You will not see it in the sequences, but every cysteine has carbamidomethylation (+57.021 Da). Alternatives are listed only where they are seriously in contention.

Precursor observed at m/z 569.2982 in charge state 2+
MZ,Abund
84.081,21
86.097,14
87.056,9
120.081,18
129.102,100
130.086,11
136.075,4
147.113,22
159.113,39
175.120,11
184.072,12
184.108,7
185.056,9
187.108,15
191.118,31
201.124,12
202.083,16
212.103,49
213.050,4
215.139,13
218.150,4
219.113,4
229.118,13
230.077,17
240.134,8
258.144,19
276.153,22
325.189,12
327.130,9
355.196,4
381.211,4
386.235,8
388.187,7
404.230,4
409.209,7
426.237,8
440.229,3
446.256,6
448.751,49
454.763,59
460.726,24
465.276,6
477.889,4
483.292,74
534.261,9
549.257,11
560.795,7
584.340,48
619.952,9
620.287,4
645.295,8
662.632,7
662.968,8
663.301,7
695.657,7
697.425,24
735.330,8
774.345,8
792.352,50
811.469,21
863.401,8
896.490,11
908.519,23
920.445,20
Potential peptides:
* NDPNITPPAAK, probability 0.99
Modifications: none | Elemental formula: C49H80N14O17 | Calculated monoisotopic mass: 1136.5826 Da | Precursor error: -0.7 ppm | Backbone bonds with an ion: 8 of 10 | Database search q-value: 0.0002 | Source protein: Branched-chain-amino-acid aminotransferase (ilvE, Q0RDJ5) | Taxon: Frankia alni | Stretches of unproven order: N1-D2, P8-A9
What each peak is:
| m/z | ion |
|---|---|
| 147.113 | y1 |
| 218.150 | y2 |
| 386.235 | y4 |
| 483.292 | y5 |
| 584.340 | y6 |
| 697.425 | y7 |
| 811.469 | y8 |
| 908.519 | y9 |
| 454.763 | y9++ |
| 230.077 | b2 |
| 327.130 | b3 |
| 920.445 | b9 |
| 129.102 | y1-H2O |
| 130.086 | y1-NH3 |
| 201.124 | y2-NH3 |
| 213.050 | b2-NH3 |
| 735.330 | b7-NH3 |
| 87.056 | a1 |
| 202.083 | a2 |
| 240.134 | internal PAA |
| 325.189 | internal PNI |
| 426.237 | internal PNIT |
| 84.081 | K-NH3 immonium |
| 86.097 | L/I immonium |

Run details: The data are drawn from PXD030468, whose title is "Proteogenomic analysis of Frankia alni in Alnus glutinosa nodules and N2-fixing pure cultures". Taxonomy: Frankia alni. Digestion enzyme: trypsin. The spectra were recorded on Q Exactive HF.